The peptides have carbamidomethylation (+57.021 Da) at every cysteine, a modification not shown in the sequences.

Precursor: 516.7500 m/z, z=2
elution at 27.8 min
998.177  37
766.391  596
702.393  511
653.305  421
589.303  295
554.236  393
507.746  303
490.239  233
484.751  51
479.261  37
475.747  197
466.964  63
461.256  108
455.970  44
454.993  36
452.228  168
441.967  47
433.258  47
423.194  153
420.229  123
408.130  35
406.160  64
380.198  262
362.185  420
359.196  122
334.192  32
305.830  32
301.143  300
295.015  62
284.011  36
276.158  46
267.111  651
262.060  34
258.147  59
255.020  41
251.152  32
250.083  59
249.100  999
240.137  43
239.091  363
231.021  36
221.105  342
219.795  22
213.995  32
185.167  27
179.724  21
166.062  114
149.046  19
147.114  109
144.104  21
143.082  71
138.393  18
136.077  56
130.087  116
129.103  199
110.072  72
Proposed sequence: EHLVMM[Oxidation]EK
Confidence: 0.98
Modifications: oxidation on M6
Bond coverage: 7 of 7
Protein match: Dual specificity protein kinase CLK3 (CLK3, P49761)
Species: Homo sapiens
Measured neutral mass: 1031.485 Da
Interpreted peaks:
998.177  37 = unassigned
766.391  596 = y6
702.393  511 = y6-CH4SO
653.305  421 = y5
589.303  295 = y5-CH4SO
554.236  393 = y4
507.746  303 = precursor-H2O^2+
490.239  233 = y4-CH4SO
484.751  51 = precursor-CH4SO^2+
479.261  37 = b4
475.747  197 = unassigned
466.964  63 = unassigned
461.256  108 = b4-H2O
455.970  44 = unassigned
454.993  36 = unassigned
452.228  168 = y7^2+
441.967  47 = unassigned
433.258  47 = unassigned
423.194  153 = y3
420.229  123 = y7-CH4SO^2+
408.130  35 = MM[Oxidation]E internal
406.160  64 = unassigned
380.198  262 = b3
362.185  420 = b3-H2O
359.196  122 = y3-CH4SO
334.192  32 = unassigned
305.830  32 = unassigned
301.143  300 = unassigned
295.015  62 = unassigned
284.011  36 = unassigned
276.158  46 = y2
267.111  651 = b2
262.060  34 = unassigned
258.147  59 = y2-H2O
255.020  41 = unassigned
251.152  32 = HL internal
250.083  59 = unassigned
249.100  999 = b2-H2O
240.137  43 = b4^2+
239.091  363 = unassigned
231.021  36 = unassigned
221.105  342 = unassigned
219.795  22 = unassigned
213.995  32 = unassigned
185.167  27 = unassigned
179.724  21 = unassigned
166.062  114 = unassigned
149.046  19 = unassigned
147.114  109 = y1
144.104  21 = unassigned
143.082  71 = unassigned
138.393  18 = unassigned
136.077  56 = unassigned
130.087  116 = y1-NH3
129.103  199 = y1-H2O
110.072  72 = Imm-H

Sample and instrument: In terms of species, the sample is from Homo sapiens. Proteins were subjected to digestion with trypsin. Precursor fragmentation: HCD.